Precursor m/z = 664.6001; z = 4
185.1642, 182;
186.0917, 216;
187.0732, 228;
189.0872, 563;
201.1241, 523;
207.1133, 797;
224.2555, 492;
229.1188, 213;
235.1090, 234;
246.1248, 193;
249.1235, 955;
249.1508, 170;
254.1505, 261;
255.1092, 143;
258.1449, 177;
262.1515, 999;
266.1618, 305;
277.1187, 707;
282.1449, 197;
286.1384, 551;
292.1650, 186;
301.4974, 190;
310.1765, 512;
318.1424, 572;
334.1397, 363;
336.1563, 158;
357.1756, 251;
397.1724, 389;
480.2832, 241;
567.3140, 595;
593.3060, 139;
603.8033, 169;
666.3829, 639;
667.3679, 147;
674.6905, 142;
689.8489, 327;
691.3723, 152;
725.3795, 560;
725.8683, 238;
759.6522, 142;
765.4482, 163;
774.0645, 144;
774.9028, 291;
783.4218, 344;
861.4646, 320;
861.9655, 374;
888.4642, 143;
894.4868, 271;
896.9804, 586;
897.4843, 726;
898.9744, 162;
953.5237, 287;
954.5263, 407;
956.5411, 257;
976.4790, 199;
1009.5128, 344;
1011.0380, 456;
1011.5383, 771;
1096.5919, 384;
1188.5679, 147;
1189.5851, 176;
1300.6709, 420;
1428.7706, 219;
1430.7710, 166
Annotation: [(310.1765, "y2"), (480.2832, "y4"), (567.3140, "y5"), (666.3829, "y6"), (765.4482, "y7"), (894.4868, "y8"), (1009.5128, "y9"), (1300.6709, "y11"), (1428.7706, "y12"), (783.4218, "y13^2+"), (861.4646, "y15^2+"), (896.9804, "y16^2+"), (953.5237, "y17^2+"), (1011.0380, "y18^2+"), (189.0872, "b2"), (336.1563, "b3"), (292.1650, "y2-H2O"), (774.9028, "y13-NH3^2+"), (888.4642, "y16-NH3^2+"), (318.1424, "b3-H2O"), (258.1449, "int(SGL)"), (286.1384, "int(GID)"), (334.1397, "int(FEG)"), (357.1756, "int(DIAG)"), (861.9655, "y15^2+ isotope"), (897.4843, "y16^2+ isotope"), (1011.5383, "y18^2+ isotope")]
Possible identities:
1) TSFEGIDIAGVHKYKDEVVSGLYK (prob. 99%)
Bond coverage: 16 of 23
Species: Streptomyces peucetius
Precursor neutral mass: 2654.371 Da
Stretches of unproven order: T1-S2, E4-I6, G10-V11, Y14-K15, G21-L22, Y23-K24

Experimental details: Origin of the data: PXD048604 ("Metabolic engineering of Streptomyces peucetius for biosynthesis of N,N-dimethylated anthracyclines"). The sample analysed here came from Streptomyces peucetius subsp. caesius. Digest: trypsin. MS/MS on Q Exactive HF, fragmentation by HCD.